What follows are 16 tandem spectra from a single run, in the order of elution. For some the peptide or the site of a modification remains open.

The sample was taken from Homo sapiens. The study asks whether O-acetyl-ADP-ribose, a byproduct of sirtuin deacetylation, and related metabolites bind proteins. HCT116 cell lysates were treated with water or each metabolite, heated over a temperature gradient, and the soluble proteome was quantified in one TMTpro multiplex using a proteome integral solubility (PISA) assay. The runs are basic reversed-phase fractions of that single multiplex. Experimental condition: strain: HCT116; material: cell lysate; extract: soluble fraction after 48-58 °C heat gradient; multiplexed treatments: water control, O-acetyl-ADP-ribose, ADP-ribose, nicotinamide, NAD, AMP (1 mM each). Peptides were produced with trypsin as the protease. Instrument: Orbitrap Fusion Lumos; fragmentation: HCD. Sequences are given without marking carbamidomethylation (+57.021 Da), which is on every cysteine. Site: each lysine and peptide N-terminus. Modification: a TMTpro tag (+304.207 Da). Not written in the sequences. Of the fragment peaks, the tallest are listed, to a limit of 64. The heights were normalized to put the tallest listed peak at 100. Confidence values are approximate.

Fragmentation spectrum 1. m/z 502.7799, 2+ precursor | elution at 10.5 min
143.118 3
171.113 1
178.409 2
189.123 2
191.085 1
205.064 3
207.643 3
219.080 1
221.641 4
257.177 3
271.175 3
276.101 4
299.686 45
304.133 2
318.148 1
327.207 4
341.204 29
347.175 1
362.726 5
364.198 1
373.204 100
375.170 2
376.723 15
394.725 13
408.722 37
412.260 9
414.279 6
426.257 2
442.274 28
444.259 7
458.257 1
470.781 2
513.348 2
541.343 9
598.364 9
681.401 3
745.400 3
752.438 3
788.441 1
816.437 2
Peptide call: HVGM(+15.99)AVA [0.99]
Error: +0.7 ppm
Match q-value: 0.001
Observed mass: 1003.545 Da
Fragment ions: 171.113 y2-H2O | 189.123 y2 | 191.085 int. M(+15.99)A-CO | 205.064 int. GM(+15.99) | 219.080 int. M(+15.99)A | 276.101 int. GM(+15.99)A | 304.133 int. VGM(+15.99) | 318.148 int. M(+15.99)AV | 364.198 b4-H2O^2 | 373.204 b4^2 | 375.170 int. VGM(+15.99)A | 408.722 b5^2 | 414.279 a1 | 442.274 b1 | 458.257 b6^2 | 470.781 prec-CH4SO^2 | 513.348 a2 | 541.343 b2 | 598.364 b3 | 681.401 b4-CH4SO | 745.400 b4 | 752.438 b5-CH4SO | 788.441 a5 | 816.437 b5

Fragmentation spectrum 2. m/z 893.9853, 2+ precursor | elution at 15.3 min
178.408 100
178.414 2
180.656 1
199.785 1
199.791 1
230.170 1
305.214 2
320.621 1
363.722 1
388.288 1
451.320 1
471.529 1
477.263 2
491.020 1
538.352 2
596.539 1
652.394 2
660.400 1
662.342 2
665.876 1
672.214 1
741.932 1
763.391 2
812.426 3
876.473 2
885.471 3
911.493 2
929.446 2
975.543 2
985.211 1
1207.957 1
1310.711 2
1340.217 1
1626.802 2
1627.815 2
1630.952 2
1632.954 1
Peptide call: GDANTIVCNSK [0.99]
Error: +1.1 ppm
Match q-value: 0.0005
Observed mass: 1785.956 Da
Fragment ions: 305.214 whole tag | 451.320 y1 | 477.263 b2 | 538.352 y2 | 652.394 y3 | 662.342 b4 | 763.391 b5 | 812.426 y4 | 876.473 b6 | 885.471 prec-NH3^2 | 911.493 y5 | 975.543 b7 | 1310.711 y9

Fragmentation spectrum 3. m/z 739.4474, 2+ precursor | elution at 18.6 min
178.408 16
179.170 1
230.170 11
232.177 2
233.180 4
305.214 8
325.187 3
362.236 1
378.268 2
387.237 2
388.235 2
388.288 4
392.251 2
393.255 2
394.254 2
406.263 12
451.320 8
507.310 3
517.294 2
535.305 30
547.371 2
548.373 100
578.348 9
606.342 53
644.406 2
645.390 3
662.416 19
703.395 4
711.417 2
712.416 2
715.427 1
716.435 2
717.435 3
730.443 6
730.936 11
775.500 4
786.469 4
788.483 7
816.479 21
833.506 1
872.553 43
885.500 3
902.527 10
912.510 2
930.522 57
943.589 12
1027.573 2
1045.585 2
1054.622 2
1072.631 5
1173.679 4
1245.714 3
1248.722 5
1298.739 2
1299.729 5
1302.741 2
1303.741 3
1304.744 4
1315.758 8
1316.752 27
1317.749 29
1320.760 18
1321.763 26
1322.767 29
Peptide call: TEAPLNPK [0.99]
Error: +0.4 ppm
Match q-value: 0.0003
Observed mass: 1476.880 Da
Fragment ions: 305.214 whole tag | 325.187 int. PLN | 378.268 a1 | 406.263 b1 | 451.320 y1 | 507.310 a2 | 517.294 b2-H2O | 535.305 b2 | 548.373 y2 | 578.348 a3 | 606.342 b3 | 644.406 y3-H2O | 645.390 y3-NH3 | 662.416 y3 | 703.395 b4 | 730.443 prec-H2O^2 | 730.936 prec-NH3^2 | 775.500 y4 | 788.483 a5 | 816.479 b5 | 872.553 y5 | 902.527 a6 | 912.510 b6-H2O | 930.522 b6 | 943.589 y6 | 1027.573 b7 | 1054.622 y7-H2O | 1072.631 y7

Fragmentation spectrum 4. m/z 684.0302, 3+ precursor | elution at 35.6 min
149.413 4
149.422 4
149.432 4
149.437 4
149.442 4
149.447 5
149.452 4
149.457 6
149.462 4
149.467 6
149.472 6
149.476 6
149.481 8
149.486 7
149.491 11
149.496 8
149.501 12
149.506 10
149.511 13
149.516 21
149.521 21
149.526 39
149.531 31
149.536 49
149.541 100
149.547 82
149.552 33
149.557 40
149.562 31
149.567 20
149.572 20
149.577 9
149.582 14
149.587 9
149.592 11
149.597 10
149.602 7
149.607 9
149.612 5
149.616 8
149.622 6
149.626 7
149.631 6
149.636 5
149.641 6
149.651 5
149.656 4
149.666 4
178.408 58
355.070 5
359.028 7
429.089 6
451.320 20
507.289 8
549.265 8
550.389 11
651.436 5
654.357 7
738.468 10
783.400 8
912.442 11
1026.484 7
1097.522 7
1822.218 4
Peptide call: W(+15.99)FEENASQSTVK [0.40]
Observed mass: 2049.069 Da
Fragment ions: 451.320 y1 | 507.289 b1 | 550.389 y2 | 651.436 y3 | 654.357 b2 | 738.468 y4 | 783.400 b3 | 912.442 b4 | 1026.484 b5 | 1097.522 b6

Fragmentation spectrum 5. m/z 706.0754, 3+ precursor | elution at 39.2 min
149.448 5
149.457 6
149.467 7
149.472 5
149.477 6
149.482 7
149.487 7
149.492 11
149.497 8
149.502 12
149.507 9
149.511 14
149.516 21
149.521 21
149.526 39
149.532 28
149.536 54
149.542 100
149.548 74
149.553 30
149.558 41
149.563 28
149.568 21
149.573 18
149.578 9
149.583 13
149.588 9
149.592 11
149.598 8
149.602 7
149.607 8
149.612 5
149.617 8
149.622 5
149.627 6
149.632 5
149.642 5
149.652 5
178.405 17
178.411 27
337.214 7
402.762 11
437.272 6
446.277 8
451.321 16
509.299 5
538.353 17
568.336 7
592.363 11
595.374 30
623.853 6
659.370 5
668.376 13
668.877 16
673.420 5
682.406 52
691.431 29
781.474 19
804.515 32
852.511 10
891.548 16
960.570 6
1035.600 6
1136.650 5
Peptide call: TVSVLSSGTQAVSGSK [0.99]
Error: +0.5 ppm
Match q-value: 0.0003
Observed mass: 2115.204 Da
Fragment ions: 451.321 y1 | 538.353 y2 | 592.363 b3 | 595.374 y3 | 673.420 b4-H2O | 682.406 y4 | 691.431 b4 | 781.474 y5 | 804.515 b5 | 852.511 y6 | 891.548 b6 | 960.570 b7-H2O | 1035.600 b8 | 1136.650 b9

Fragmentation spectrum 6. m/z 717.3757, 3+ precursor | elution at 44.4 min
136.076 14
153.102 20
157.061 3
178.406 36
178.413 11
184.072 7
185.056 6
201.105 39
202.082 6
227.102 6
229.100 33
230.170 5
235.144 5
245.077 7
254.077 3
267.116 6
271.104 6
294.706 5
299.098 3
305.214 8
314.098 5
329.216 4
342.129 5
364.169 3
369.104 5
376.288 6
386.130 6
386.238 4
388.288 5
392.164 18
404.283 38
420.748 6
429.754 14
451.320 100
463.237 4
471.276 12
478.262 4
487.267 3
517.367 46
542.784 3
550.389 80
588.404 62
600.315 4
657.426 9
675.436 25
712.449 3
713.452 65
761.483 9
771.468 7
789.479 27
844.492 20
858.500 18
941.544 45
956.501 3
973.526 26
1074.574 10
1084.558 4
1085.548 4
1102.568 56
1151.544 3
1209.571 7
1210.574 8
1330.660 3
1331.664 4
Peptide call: VLASNCDEP(+15.99)MYVK [0.65]; else VLASNCDEPM(+15.99)YVK [0.30]
Positional isomers that this scan does not fully resolve.
Observed mass: 2149.105 Da
Fragment ions for the first candidate: 136.076 imm. Y | 184.072 int. SN-H2O | 202.082 int. SN | 245.077 int. DE | 305.214 whole tag | 376.288 a1 | 404.283 b1 | 451.320 y1 | 517.367 b2 | 550.389 y2 | 588.404 b3 | 657.426 b4-H2O | 675.436 b4 | 713.452 y3 | 761.483 a5 | 771.468 b5-H2O | 789.479 b5 | 844.492 y4

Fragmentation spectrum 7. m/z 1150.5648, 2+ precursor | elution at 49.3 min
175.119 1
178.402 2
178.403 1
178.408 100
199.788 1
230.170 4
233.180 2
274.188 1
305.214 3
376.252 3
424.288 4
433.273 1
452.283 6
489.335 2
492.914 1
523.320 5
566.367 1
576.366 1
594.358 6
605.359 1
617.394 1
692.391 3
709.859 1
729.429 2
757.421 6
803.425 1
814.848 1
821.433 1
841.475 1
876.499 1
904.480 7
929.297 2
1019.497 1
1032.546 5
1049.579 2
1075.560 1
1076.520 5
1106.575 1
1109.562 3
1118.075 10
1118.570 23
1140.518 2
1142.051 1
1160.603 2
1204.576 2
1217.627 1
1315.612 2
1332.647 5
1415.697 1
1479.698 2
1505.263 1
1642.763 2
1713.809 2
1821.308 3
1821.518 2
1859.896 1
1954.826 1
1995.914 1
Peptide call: FAAYFQQGDM(+15.99)ESN(-17.03)GK [0.75]
Observed mass: 2299.115 Da
Fragment ions: 305.214 whole tag | 424.288 a1 | 452.283 b1 | 523.320 b2 | 566.367 a3 | 594.358 b3 | 605.359 y3 | 692.391 y4 | 729.429 a4 | 757.421 b4 | 803.425 y5-H2O | 821.433 y5 | 1019.497 y7-CH4SO | 1032.546 b6 | 1076.520 y8-CH4SO | 1118.570 prec-CH4SO^2 | 1140.518 y8 | 1142.051 prec-NH3^2 | 1160.603 b7 | 1204.576 y9-CH4SO | 1217.627 b8 | 1332.647 b9 | 1415.697 b10-CH4SO | 1479.698 b10 | 1642.763 y12-CH4SO | 1713.809 y13-CH4SO

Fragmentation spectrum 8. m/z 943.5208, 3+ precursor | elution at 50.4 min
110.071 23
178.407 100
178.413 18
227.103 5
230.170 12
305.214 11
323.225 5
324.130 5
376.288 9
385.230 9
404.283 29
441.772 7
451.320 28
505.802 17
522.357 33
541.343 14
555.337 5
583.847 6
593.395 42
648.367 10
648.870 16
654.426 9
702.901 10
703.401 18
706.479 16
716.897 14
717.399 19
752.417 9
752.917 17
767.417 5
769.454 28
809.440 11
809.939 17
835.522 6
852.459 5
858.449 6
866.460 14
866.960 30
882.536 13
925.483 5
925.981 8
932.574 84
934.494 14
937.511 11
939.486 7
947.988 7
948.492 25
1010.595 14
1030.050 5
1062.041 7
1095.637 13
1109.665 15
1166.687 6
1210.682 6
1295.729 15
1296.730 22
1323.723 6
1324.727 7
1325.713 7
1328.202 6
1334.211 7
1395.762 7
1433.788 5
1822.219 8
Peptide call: VHLDIQVGEHANNYPEIAAK as its M+2 isotope [0.98]
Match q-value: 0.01
Observed mass: 2827.541 Da (M+2 peak)
Fragment ions: 110.071 imm. H | 227.103 int. PE | 305.214 whole tag | 324.130 int. GEH | 376.288 a1 | 385.230 b4^2 | 404.283 b1 | 441.772 b5^2 | 451.320 y1 | 505.802 b6^2 | 522.357 y2 | 541.343 b2 | 555.337 b7^2 | 583.847 b8^2 | 593.395 y3 | 648.367 b9^2 | 648.870 b9^2 isotope | 654.426 b3 | 706.479 y4 | 716.897 b10^2 | 717.399 b10^2 isotope | 752.417 b11^2 | 752.917 b11^2 isotope | 769.454 b4 | 809.440 b12^2 | 809.939 b12^2 isotope | 835.522 y5 | 866.460 b13^2 | 866.960 b13^2 isotope | 882.536 b5 | 932.574 y6 | 939.486 b14-NH3^2 | 947.988 b14^2 | 948.492 b14^2 isotope | 1010.595 b6 | 1095.637 y7 | 1109.665 b7 | 1166.687 b8 | 1295.729 b9 | 1296.730 b9 isotope | 1323.723 y9 | 1324.727 y9 isotope

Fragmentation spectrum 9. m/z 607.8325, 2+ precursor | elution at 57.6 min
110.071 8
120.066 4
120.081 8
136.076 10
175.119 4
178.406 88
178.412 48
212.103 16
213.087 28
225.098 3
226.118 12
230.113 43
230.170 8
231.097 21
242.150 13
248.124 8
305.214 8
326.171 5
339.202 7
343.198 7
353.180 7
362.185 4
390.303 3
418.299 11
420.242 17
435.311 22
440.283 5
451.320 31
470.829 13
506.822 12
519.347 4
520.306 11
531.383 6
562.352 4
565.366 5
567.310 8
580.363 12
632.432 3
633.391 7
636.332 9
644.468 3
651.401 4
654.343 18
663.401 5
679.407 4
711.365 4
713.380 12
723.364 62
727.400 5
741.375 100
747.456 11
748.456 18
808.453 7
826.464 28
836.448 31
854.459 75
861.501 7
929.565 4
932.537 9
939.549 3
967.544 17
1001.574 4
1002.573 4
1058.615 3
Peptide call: DFSSIIQT [0.99]
Error: -0.9 ppm
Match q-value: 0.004
Observed mass: 1213.650 Da
Fragment ions: 120.066 y1 | 120.081 imm. F | 230.113 y2-H2O | 231.097 y2-NH3 | 242.150 int. IQ | 248.124 y2 | 305.214 whole tag | 343.198 y3-H2O | 420.242 b1 | 567.310 b2 | 636.332 b3-H2O | 654.343 b3 | 713.380 a4 | 723.364 b4-H2O | 741.375 b4 | 826.464 a5 | 836.448 b5-H2O | 854.459 b5 | 939.549 a6 | 967.544 b6

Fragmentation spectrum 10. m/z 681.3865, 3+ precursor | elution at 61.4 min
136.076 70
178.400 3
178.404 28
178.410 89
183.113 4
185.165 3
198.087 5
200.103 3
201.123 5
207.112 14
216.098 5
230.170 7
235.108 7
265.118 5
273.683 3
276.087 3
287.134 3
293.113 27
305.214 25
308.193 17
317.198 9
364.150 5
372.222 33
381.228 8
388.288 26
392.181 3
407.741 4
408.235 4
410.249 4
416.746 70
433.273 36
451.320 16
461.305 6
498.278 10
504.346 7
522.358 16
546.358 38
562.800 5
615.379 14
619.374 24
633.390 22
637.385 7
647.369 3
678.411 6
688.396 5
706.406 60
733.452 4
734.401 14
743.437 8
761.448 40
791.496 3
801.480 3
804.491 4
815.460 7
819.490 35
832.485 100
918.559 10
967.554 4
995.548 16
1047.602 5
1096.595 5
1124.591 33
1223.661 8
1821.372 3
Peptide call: QISQAYEVLS(-18.01)DAK [0.45]; else QISQAYEVLSD(-18.01)AK [0.40]
Positional isomers that this scan does not fully resolve.
Observed mass: 2041.138 Da
Fragment ions for the first candidate: 136.076 imm. Y | 183.113 int. LS(-18.01) | 198.087 int. SQ-H2O | 200.103 int. QA | 201.123 int. IS | 207.112 int. AY-CO | 216.098 int. SQ | 235.108 int. AY | 265.118 int. YE-CO | 287.134 int. SQA | 293.113 int. YE | 305.214 whole tag | 364.150 int. AYE | 392.181 int. YEV | 410.249 y5^2 | 433.273 b1 | 451.320 y1 | 504.346 y2-H2O | 522.358 y2 | 546.358 b2 | 615.379 b3-H2O | 619.374 y3-H2O | 633.390 b3 | 637.385 y3 | 688.396 y4-H2O | 706.406 y4 | 733.452 a4 | 743.437 b4-H2O | 761.448 b4 | 801.480 y5-H2O | 804.491 a5 | 815.460 b5-NH3 | 819.490 y5 | 832.485 b5 | 918.559 y6 | 967.554 a6 | 995.548 b6 | 1047.602 y7 | 1096.595 a7 | 1124.591 b7 | 1223.661 b8

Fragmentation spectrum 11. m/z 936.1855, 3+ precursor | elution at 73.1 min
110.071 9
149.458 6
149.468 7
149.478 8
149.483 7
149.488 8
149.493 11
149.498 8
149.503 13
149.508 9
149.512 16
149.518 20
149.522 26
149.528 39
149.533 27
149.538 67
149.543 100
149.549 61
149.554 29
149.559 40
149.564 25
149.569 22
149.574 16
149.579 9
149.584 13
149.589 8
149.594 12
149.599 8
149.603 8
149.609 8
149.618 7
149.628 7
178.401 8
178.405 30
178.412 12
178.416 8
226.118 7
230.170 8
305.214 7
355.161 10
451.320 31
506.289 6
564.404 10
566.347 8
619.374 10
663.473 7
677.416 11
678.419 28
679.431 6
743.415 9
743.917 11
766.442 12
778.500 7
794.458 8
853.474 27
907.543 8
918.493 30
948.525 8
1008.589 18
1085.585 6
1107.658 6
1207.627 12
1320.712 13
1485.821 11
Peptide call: SNIFSPQELPGSHVTEDVLK as its M+1 isotope [0.99]
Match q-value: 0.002
Observed mass: 2805.535 Da (M+1 peak)
Fragment ions: 110.071 imm. H | 305.214 whole tag | 451.320 y1 | 506.289 b2 | 564.404 y2 | 619.374 b3 | 663.473 y3 | 743.415 y11^2 | 743.917 y11^2 isotope | 766.442 b4 | 778.500 y4 | 853.474 b5 | 907.543 y5 | 1008.589 y6 | 1107.658 y7 | 1207.627 b8 | 1320.712 b9 | 1485.821 y11

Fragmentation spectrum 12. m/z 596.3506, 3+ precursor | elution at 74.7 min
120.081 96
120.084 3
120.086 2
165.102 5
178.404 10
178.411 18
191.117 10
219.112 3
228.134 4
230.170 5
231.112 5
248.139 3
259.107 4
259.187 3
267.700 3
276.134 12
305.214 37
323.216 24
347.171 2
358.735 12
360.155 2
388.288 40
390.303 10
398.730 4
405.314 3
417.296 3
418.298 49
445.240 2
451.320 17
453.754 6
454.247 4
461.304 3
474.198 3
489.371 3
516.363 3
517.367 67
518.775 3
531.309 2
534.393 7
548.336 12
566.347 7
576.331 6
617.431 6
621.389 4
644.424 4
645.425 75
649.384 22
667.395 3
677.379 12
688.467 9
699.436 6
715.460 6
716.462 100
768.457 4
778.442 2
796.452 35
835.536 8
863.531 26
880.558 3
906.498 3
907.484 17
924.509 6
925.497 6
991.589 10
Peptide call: not identified
Observed mass: 1786.030 Da

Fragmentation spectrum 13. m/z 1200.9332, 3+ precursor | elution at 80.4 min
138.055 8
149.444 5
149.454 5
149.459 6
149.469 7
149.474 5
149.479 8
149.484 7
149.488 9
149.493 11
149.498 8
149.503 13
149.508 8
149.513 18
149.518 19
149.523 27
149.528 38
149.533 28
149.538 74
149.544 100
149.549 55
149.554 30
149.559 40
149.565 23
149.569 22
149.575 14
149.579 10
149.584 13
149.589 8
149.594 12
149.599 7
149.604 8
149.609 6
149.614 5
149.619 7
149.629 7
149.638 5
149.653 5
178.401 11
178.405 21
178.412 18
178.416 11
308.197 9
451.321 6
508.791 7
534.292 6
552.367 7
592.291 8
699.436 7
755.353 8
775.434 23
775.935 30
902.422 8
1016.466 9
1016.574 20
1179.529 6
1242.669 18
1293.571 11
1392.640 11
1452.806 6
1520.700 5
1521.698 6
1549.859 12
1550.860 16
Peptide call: GDDYFNYNVQQTSTNPPLPEPGYFTK [0.99]
Error: +2.0 ppm
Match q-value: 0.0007
Observed mass: 3599.778 Da
Fragment ions: 451.321 y1 | 508.791 y6^2 | 552.367 y2 | 592.291 b3 | 699.436 y3 | 755.353 b4 | 775.434 y11^2 | 775.935 y11^2 isotope | 902.422 b5 | 1016.466 b6 | 1016.574 y6 | 1179.529 b7 | 1242.669 y8 | 1293.571 b8 | 1392.640 b9 | 1452.806 y10 | 1520.700 b10 | 1521.698 b10 isotope | 1549.859 y11 | 1550.860 y11 isotope

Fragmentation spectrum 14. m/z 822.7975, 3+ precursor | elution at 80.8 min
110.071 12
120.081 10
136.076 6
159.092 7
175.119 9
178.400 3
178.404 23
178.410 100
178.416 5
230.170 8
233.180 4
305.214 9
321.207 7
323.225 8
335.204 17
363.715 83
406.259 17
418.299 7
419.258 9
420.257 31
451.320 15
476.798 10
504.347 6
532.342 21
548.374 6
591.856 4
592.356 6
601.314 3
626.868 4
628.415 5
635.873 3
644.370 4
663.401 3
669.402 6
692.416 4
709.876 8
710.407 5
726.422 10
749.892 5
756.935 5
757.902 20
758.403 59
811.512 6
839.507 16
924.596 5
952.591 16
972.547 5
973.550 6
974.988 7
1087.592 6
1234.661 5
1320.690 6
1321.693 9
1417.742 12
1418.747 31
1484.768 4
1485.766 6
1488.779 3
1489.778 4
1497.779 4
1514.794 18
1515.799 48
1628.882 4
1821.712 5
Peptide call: NIHGLLPPSFNSQEIQVLR [0.99]
Error: -0.3 ppm
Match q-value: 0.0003
Observed mass: 2465.371 Da
Fragment ions: 110.071 imm. H | 120.081 imm. F | 175.119 y1 | 305.214 whole tag | 335.204 b3^2 | 363.715 b4^2 | 419.258 b1 | 420.257 b5^2 | 476.798 b6^2 | 504.347 a2 | 532.342 b2 | 628.415 y5 | 669.402 b3 | 726.422 b4 | 757.902 y13^2 | 811.512 a5 | 839.507 b5 | 924.596 a6 | 952.591 b6 | 972.547 y8 | 1320.690 y11 | 1321.693 y11 isotope | 1417.742 y12 | 1497.779 y13-NH3 | 1514.794 y13

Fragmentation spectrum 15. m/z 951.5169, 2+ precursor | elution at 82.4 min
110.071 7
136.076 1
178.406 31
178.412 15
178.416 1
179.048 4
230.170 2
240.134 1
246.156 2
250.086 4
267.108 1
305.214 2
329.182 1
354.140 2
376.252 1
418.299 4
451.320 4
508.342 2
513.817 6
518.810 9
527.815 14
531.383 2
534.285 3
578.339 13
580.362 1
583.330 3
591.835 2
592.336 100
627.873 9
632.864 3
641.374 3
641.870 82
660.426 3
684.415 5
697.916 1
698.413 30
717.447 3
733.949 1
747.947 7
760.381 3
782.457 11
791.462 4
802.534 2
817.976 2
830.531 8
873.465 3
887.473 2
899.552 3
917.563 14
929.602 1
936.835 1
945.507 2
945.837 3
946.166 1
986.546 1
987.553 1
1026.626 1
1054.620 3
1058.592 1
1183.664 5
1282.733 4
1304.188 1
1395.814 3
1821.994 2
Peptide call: LIEGLSHEVIVSAAC [0.99]
Error: -3.2 ppm
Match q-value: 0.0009
Observed mass: 1901.019 Da
Fragment ions: 110.071 imm. H | 179.048 y1 | 250.086 y2 | 267.108 int. HE | 305.214 whole tag | 329.182 int. VSAA | 354.140 int. SHE | 418.299 b1 | 518.810 b7-H2O^2 | 527.815 b7^2 | 531.383 b2 | 583.330 b8-H2O^2 | 592.336 b8^2 | 632.864 b9-H2O^2 | 641.870 b9^2 | 660.426 b3 | 698.413 b10^2 | 717.447 b4 | 747.947 b11^2 | 782.457 b12-H2O^2 | 791.462 b12^2 | 802.534 a5 | 817.976 b13-H2O^2 | 830.531 b5 | 899.552 b6-H2O | 917.563 b6 | 1026.626 a7 | 1054.620 b7 | 1183.664 b8 | 1282.733 b9 | 1395.814 b10

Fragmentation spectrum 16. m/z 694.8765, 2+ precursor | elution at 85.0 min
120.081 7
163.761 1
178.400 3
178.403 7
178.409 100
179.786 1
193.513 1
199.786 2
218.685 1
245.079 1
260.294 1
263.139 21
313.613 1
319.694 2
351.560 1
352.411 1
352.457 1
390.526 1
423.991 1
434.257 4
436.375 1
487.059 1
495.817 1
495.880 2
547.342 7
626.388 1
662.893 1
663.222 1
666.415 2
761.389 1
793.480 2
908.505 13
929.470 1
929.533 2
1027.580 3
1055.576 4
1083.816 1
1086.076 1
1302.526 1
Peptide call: EIFVDFAPF [0.99]
Error: +2.6 ppm
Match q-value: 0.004
Observed mass: 1387.738 Da
Fragment ions: 120.081 imm. F | 263.139 y2 | 434.257 b1 | 547.342 b2 | 666.415 a3 | 793.480 b4 | 908.505 b5 | 1027.580 a6 | 1055.576 b6